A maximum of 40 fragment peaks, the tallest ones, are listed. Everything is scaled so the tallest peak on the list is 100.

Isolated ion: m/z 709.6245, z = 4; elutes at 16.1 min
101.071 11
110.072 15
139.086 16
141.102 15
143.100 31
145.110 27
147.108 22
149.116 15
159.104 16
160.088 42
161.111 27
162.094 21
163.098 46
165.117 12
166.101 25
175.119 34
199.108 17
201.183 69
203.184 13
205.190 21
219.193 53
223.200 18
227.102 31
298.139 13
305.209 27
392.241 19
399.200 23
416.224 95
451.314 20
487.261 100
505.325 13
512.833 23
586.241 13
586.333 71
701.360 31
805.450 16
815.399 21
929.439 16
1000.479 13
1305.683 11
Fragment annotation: {"175.12": "y1", "160.09": "y3²⁺", "416.22": "y4", "487.26": "y5", "586.33": "y6", "701.36": "y7", "815.40": "y8", "929.44": "y9", "1000.48": "y10", "392.24": "b1", "505.33": "b2", "512.83": "b4²⁺", "805.45": "b10²⁺", "399.20": "y4-NH3", "199.11": "PE-CO internal", "227.10": "PE internal", "298.14": "PEA internal", "101.07": "Q immonium"}
ID: (+304.21)-SLSK(+304.21)PSQASDPEANNDVAPGSR - 0.99
Chemical formula: C104[13C]14H195N35[15N]2O43
Calculated monoisotopic mass: 2834.4620 Da
Matched intensity: 53%
Backbone bonds with an ion: 13 of 21
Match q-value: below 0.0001
Residues the ladder does not order: S3-K4, P5-D10, P11-E12, G20-S21

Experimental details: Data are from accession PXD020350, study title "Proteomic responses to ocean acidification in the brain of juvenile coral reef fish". Origin (species): Acanthochromis polyacanthus. Sample conditions: material: whole brain; time: juvenile, 5 weeks old; extract: protein, tryptic peptides, SCX fractionated; mixed channels: control and elevated CO2 (short-term, long-term, inter-generational) for sensitive and tolerant parental phenotypes. Proteolysis was carried out with trypsin. Tandem mass spectra were obtained on Q Exactive HF.